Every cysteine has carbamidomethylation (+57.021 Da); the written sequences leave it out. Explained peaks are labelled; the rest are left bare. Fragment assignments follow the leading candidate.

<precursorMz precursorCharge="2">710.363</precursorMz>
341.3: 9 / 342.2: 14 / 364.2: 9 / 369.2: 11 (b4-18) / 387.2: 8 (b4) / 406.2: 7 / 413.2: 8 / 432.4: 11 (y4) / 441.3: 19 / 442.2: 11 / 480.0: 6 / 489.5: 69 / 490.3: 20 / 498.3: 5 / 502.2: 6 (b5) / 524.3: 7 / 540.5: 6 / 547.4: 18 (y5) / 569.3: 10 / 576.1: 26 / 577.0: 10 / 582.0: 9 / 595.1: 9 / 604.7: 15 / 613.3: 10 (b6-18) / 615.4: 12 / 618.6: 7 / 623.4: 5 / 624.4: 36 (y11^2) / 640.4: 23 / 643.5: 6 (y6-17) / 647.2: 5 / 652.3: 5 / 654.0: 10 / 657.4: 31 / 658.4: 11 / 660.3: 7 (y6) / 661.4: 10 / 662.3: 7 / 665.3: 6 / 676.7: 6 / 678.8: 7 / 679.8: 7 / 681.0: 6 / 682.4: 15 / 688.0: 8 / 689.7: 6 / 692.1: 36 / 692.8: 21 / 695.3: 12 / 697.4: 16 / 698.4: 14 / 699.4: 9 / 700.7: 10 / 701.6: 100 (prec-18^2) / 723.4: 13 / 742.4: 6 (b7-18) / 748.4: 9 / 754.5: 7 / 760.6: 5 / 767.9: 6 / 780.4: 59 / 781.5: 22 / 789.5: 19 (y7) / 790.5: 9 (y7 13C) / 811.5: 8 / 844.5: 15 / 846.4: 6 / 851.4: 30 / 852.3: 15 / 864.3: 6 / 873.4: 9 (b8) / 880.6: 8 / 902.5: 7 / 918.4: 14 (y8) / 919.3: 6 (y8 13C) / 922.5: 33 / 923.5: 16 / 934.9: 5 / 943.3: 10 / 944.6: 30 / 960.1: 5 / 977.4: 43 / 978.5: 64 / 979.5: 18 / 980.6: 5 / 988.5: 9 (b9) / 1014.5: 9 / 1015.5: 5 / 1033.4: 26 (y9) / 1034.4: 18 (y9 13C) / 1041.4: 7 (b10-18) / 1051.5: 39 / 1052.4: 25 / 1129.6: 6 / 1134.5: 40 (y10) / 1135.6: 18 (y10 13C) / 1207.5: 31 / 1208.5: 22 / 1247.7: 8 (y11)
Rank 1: ATLTDEEIDALTK (prob. 0.99)
PTMs: none; Molecular formula: C60H102N14O25; Calculated monoisotopic mass: 1418.7141 Da; Matched intensity: 26%; Cleavages seen: 8 of 12; Protein match: Malate dehydrogenase (KP509_16G039200, A0A8T2SYX5); Protein's organism: Ceratopteris richardii; Precursor neutral mass: 1418.711 Da

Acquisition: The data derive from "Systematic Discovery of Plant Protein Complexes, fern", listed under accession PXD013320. The origin of the sample is Ceratopteris richardii. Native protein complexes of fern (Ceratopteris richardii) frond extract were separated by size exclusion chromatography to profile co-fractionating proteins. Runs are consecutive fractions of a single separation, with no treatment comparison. Digested with trypsin. Acquisition instrument: Orbitrap Fusion. MS2 resolution: low (0.5 m/z tolerance).